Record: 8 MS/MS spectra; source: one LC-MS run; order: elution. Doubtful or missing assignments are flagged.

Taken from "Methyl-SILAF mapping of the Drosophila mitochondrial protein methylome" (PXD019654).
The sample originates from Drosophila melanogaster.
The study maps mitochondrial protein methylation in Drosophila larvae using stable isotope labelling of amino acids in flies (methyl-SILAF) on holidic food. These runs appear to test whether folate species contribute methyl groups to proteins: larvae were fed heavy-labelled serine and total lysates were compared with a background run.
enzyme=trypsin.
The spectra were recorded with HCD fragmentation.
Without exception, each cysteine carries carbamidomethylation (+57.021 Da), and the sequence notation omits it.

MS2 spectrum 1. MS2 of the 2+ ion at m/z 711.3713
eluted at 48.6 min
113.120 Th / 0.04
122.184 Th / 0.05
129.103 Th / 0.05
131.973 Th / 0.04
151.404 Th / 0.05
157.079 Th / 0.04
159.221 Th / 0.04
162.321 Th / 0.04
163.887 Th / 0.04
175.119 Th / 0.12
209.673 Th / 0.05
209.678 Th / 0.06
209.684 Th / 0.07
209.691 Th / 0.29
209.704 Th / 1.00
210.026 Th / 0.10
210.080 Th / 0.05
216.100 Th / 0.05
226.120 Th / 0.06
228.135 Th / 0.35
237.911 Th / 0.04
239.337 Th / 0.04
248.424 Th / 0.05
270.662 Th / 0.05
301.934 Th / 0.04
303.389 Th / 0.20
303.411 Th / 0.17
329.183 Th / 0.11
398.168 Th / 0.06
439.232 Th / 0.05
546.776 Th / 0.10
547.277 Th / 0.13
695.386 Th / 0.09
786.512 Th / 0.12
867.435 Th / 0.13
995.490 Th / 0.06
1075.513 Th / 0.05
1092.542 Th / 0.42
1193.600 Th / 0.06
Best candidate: INTPQGDKQTYR as its M+1 isotope [0.99]
Molecular formula: C60H97N19O21; Theoretical neutral mass: 1419.7106 Da; Backbone bonds with an ion: 7 of 11; Organism: Drosophila melanogaster
Explained peaks:
y9 1092.542
b2 228.135
y7 867.435
y9++ isotope 547.277
y1 175.119
b3 329.183
y9++ 546.776
y5 695.386
y8 995.490
int PQGD 398.168
y10 1193.600
y3 439.232
y9-NH3 1075.513

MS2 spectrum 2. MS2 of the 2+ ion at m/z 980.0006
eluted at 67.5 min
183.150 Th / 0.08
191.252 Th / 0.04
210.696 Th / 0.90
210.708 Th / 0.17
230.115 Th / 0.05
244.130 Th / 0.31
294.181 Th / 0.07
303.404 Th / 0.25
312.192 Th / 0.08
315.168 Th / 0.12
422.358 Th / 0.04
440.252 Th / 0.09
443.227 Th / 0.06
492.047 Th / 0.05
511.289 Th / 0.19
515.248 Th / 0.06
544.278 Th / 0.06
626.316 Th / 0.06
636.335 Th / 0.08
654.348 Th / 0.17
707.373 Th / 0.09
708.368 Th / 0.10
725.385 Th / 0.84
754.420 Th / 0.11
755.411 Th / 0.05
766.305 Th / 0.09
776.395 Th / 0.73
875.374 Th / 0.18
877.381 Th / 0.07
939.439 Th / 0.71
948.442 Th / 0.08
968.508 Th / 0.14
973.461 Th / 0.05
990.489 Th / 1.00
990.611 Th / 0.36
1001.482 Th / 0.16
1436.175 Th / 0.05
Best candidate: EFQFPDVKVDPITQAPQ [0.75]
Explained peaks:
y2 244.130
y9 968.508
y3 315.168
y7 754.420
b12++ 708.368
y5 544.278
y4 443.227

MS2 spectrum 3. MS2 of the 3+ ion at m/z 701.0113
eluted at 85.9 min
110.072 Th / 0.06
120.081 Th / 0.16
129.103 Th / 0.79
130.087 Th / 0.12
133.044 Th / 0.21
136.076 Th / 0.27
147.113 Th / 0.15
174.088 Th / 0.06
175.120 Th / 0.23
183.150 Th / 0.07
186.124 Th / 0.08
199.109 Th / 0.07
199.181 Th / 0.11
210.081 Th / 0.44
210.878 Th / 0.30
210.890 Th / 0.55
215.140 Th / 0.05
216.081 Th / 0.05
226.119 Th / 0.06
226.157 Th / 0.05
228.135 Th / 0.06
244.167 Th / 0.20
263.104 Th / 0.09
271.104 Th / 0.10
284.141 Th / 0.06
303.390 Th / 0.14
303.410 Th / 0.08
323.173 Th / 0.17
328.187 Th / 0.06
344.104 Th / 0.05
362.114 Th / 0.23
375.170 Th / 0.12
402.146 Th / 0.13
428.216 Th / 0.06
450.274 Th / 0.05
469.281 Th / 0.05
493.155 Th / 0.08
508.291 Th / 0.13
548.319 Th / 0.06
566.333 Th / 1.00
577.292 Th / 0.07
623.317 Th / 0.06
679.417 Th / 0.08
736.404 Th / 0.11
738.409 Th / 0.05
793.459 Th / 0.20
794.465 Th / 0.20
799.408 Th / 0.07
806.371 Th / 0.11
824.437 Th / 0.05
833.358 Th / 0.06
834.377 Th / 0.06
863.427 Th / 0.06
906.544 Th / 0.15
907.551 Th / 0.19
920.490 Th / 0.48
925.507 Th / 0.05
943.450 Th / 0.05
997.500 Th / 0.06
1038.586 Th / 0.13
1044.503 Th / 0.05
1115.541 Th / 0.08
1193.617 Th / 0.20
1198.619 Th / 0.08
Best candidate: KMDPSDKSYQPSLDAYVR as its M+1 isotope [0.90]
Molecular formula: C91H142N24O31S; Theoretical neutral mass: 2098.9994 Da; Backbone bonds with an ion: 6 of 17; Organism: Drosophila melanogaster
Explained peaks:
y8 920.490
immonium Y 136.076
y1 175.120
y4 508.291
b3 375.170
y6 736.404
y5 623.317
y15++ 863.427

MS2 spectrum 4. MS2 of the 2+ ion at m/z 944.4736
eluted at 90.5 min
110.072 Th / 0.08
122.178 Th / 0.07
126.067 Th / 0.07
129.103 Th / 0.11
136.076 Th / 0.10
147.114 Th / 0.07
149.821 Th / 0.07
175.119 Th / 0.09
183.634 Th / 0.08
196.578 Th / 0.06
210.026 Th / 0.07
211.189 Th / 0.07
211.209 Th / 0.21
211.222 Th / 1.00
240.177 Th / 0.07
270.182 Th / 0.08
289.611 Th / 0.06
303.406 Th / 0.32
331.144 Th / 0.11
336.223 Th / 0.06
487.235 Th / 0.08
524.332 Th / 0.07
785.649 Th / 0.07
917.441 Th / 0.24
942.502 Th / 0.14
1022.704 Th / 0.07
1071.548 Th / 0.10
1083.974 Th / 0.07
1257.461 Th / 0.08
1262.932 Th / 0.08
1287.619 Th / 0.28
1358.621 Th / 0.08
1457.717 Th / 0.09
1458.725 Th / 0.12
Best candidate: GVICGLSEETTSEHIVR as its M+1 isotope [0.99]
Molecular formula: C78H131N23O29S; Theoretical neutral mass: 1885.9204 Da; Backbone bonds with an ion: 8 of 16; Organism: Drosophila melanogaster
Explained peaks:
y11 1287.619
y8 942.502
y13 isotope 1458.725
int ICG 331.144
a2 129.103
y9 1071.548
y13 1457.717
y1 175.119
b5 487.235
b3 270.182
immonium H 110.072
y4 524.332

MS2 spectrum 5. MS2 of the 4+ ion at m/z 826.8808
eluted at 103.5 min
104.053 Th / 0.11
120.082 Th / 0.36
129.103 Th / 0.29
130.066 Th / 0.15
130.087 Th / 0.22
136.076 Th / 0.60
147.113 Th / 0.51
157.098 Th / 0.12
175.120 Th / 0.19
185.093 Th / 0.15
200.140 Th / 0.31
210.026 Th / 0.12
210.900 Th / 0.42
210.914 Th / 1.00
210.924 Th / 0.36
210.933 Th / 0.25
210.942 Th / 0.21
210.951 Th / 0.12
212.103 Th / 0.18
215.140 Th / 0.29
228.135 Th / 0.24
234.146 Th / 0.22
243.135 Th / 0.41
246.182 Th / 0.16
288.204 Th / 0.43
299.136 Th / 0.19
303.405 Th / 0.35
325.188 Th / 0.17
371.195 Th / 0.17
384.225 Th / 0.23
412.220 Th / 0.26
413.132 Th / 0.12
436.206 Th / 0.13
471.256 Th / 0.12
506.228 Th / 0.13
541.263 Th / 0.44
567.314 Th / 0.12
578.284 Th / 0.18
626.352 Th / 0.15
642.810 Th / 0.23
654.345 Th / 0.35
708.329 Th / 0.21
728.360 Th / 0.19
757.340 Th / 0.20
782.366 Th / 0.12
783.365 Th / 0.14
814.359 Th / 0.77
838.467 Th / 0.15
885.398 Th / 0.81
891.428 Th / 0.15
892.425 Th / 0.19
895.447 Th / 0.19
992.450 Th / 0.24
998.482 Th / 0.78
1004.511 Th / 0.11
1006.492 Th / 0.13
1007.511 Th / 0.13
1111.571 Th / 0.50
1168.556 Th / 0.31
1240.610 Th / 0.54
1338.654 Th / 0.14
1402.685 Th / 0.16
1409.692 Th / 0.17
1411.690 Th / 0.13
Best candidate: YRGHLDNISNNMFIGATN[Deamidated]YENNEM[Oxidation]NNIK as its M+1 isotope [0.35]; or YRGHLDNISNNMFIGATNYENNEM[Oxidation]NNIK as its M+2 isotope [0.20]
The 1 Da shift has two readings: isotope or deamidation.
Explained peaks (top candidate):
immonium Y 136.076
y1 147.113
immonium F 120.082
y1-H2O 129.103
y8 992.450
b11++ 642.810
y1-NH3 130.087
b12++ 708.329
b15+++ 578.284
y4-NH3 471.256
immonium M 104.053

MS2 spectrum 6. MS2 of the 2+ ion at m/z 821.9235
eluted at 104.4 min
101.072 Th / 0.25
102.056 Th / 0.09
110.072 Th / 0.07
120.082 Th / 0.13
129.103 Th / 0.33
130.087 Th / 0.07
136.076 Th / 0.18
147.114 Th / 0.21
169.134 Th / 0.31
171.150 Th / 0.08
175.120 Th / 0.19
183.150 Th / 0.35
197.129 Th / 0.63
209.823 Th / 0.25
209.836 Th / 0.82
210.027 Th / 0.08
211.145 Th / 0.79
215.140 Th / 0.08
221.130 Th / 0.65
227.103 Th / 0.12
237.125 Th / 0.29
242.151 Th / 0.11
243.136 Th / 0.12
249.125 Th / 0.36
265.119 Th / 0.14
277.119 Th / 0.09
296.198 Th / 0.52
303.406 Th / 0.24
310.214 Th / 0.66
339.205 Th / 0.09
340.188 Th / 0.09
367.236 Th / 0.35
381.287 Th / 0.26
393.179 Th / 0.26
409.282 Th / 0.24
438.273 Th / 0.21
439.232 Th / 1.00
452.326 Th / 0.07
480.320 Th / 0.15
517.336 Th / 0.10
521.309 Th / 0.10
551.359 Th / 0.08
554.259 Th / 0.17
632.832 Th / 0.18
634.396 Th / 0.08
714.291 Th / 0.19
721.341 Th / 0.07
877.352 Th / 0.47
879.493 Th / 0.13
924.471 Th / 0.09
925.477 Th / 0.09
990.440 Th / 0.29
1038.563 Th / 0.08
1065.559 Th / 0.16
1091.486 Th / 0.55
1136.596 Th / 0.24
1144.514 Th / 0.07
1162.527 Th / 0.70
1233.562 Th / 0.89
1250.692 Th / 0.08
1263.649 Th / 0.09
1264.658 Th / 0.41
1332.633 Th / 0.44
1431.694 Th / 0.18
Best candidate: TFEPELYEDLEKK as its M+2 isotope [0.40]
Explained peaks:
a2 221.130
y10 isotope 1264.658
b2 249.125
y1-H2O 129.103
y1 147.114
immonium Y 136.076
immonium F 120.082
y4 517.336
y10 1263.649
y7 isotope 925.477
y7 924.471
immonium E 102.056
y1-NH3 130.087

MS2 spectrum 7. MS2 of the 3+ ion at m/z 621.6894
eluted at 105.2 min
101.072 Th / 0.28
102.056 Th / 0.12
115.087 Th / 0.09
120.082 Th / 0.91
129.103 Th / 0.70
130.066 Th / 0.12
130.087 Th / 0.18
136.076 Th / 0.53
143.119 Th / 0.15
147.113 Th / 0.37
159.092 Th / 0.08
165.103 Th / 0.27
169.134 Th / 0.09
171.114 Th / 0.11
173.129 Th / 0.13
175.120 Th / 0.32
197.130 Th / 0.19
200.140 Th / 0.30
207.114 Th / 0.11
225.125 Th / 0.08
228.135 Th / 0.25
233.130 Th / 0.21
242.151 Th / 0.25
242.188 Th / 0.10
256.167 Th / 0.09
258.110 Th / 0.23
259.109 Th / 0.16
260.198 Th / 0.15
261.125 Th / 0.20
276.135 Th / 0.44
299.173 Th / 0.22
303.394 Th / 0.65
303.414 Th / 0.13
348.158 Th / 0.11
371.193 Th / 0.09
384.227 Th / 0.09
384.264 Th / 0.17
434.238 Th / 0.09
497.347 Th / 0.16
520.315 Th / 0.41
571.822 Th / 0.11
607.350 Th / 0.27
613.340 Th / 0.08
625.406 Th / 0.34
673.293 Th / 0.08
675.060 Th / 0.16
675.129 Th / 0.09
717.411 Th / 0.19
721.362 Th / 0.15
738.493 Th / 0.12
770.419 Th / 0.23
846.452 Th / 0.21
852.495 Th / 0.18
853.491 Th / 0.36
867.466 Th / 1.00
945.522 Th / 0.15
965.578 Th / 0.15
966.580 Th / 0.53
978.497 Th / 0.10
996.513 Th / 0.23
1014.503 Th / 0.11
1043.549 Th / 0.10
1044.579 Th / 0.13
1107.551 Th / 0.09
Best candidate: LKAAIQIQEPYSPYLK as its M+1 isotope [0.99]
Molecular formula: C88H140N20O24; Theoretical neutral mass: 1861.0349 Da; Backbone bonds with an ion: 12 of 15; Organism: Drosophila melanogaster
Explained peaks:
y7 867.466
y1-H2O 129.103
immonium Y 136.076
y4 520.315
y1 147.113
b6 625.406
immonium Q 101.072
y5 607.350
y6 770.419
y8 996.513
y1-NH3 130.087
b4 384.264
b5 497.347
y2 260.198
int PYSPYL 721.362
b7 738.493
immonium E 102.056
int PYS 348.158
b2 242.188
y8-H2O 978.497
y7++ 434.238
y9-NH3 1107.551
int AAI 256.167
int AAIQ 384.227
int IQE 371.193

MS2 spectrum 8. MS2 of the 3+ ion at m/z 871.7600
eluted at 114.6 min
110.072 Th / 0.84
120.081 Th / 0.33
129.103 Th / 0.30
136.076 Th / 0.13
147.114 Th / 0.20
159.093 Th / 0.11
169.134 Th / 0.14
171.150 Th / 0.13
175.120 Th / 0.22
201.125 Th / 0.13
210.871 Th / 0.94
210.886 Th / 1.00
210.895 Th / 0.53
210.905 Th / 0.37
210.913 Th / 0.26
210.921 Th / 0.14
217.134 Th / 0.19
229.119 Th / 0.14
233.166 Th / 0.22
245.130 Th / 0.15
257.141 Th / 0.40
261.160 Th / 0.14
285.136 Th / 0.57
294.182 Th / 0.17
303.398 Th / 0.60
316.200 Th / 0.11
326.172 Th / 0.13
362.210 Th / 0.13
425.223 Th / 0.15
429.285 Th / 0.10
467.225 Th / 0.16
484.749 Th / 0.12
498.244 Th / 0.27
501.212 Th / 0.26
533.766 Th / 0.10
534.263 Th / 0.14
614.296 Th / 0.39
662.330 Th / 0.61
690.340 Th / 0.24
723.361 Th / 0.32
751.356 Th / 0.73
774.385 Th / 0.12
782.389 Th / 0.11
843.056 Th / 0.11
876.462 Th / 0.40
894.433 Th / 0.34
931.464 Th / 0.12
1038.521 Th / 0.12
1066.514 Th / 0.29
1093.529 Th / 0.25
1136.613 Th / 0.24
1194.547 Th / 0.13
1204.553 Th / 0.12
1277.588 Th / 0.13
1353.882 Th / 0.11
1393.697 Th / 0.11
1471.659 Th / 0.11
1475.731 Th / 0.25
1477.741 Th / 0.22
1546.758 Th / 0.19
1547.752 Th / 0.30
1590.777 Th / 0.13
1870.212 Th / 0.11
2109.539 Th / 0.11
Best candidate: HFTDIHPFAPVEQAQGFHQMFK as its M+1 isotope [0.99]
Molecular formula: C122H170N32O31S; Theoretical neutral mass: 2611.2430 Da; Backbone bonds with an ion: 13 of 21; Organism: Drosophila melanogaster
Explained peaks:
immonium H 110.072
b6 751.356
b2 285.136
a2 257.141
b5 614.296
y7 894.433
immonium F 120.081
a6 723.361
y1-H2O 129.103
y13 isotope 1547.752
b9 1066.514
b8++ 498.244
b4 501.212
y9 1093.529
y5 690.340
y1 147.114
y13 1546.758
y2 294.182
int TDIH 467.225
y3 425.223
b9++ isotope 534.263
int PVE 326.172
b14 1590.777
a9 1038.521
y16++ 931.464
y10-NH3 1204.553
b9++ 533.766